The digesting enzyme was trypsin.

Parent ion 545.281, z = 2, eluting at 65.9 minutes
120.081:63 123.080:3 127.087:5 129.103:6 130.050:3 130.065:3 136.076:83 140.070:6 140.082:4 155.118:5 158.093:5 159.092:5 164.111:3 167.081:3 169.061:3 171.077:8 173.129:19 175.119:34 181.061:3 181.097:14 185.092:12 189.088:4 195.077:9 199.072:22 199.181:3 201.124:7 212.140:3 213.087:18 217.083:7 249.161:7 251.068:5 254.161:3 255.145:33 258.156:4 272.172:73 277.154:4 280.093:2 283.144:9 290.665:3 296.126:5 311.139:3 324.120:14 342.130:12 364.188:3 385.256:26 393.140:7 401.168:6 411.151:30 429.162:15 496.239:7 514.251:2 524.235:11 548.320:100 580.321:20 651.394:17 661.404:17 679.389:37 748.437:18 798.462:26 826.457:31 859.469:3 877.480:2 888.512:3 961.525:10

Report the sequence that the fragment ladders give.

In neutral form, the 2+ precursor at m/z 545.281 has a mass of 1088.547 Da.

Start at 19.018 (water plus a proton) and follow the y series from the C-terminus:
y1 175.119: +156.101 = R
y2 272.172: +97.053 = P
y3 385.256: +113.084 = L/I
y4 548.320: +163.064 = Y
y5 661.404: +113.084 = L/I
y6 748.437: +87.033 = S
y7 877.480: +129.043 = E
How far from the last y ion to MH+? 212.07 = a gap that may be D + P (this step gives no order)

b-ion ladder, read starting at the N-terminus, from a single proton (1.007):
b2 213.087: +212.080 = a gap that may be D + P (this step gives no order)
b3 342.130: +129.043 = E
b4 429.162: +87.032 = S

Reading, N- to C-terminus: (212.080 Da)ESLYLPR (unresolved stretches are given as masses). Mass does not tell L from I, so L stands for either.

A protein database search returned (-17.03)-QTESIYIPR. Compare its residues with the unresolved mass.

The gap of 212.080 is (-17.03)-QT, calculated 212.080.
Total: 1088.550 Da calculated, 1088.547 Da from the precursor.

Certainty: 0.99
Assigned peaks:
ion	m/z
y4	548.32
imm. Y	136.08
y2	272.17
y1	175.12
y2-NH3	255.15
b4-H2O	411.15
y3	385.26
internal ES-H2O	199.07
internal SI-CO	173.13
b2	213.09
y6	748.44
y5	661.40
b4	429.16
b3-H2O	324.12
b3	342.13
a2	185.09
b5-H2O	524.24
b2-H2O	195.08
internal ES	217.08
internal SI	201.12
internal IY-CO	249.16
a4	401.17
y1-NH3	158.09
internal IY	277.15
internal ES-CO	189.09
y2-H2O	254.16
internal SIY	364.19
y7-H2O	859.47
y7	877.48